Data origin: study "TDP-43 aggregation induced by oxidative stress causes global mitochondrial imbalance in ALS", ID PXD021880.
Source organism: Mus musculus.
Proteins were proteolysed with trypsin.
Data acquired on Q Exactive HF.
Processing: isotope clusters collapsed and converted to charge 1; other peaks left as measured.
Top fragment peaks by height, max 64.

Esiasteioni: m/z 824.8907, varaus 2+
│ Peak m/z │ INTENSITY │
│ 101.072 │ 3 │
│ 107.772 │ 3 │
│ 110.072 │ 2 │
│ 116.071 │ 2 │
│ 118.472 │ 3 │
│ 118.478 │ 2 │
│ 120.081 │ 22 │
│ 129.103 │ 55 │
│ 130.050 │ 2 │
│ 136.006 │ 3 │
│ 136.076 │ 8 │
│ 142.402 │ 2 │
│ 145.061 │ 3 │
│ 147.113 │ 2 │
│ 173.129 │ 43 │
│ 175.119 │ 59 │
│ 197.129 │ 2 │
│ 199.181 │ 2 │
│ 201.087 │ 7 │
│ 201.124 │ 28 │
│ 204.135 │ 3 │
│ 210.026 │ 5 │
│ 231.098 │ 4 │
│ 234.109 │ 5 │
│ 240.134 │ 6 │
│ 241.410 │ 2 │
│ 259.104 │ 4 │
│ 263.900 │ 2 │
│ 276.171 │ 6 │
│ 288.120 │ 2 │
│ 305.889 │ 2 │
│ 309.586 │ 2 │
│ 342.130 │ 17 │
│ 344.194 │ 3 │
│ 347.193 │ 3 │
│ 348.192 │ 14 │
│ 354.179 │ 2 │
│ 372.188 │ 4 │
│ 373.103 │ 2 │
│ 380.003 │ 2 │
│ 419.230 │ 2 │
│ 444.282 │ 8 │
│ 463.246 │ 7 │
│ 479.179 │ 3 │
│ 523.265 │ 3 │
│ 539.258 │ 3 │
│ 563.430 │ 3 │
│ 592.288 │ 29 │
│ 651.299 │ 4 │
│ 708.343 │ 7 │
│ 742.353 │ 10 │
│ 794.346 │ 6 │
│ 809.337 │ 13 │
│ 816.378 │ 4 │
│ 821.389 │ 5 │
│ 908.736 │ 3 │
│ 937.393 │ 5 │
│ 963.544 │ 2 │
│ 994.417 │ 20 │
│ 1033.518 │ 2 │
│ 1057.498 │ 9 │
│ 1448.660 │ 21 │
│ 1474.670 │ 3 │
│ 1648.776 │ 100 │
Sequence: TVFAE[+57.0215]HISDEC[+57.0215]KR
Probability correct: 45%
Other candidates: TVFAEH[+57.0215]ISDEC[+57.0215]KR 30%; something else 25%
Too few site-determining ions to place the modification firmly.
Fragment assignments for the leading candidate: 175.119: y1 +R; 463.246: y3 +C[+57.0215]K; 592.288: y4 +E; 794.346: y6 +SD; 651.299: y10 2+; 1448.660: y11 +F; 201.124: b2 +TV; 348.192: b3 +F; 419.230: b4 +A; 742.353: b6 +E[+57.0215]H; 1057.498: b9 +ISD; 1474.670: b12 +EC[+57.0215]K; 173.129: a2; 816.378: prec-NH3 2+; 1648.776: prec; 110.072: immonium H; 120.081: immonium F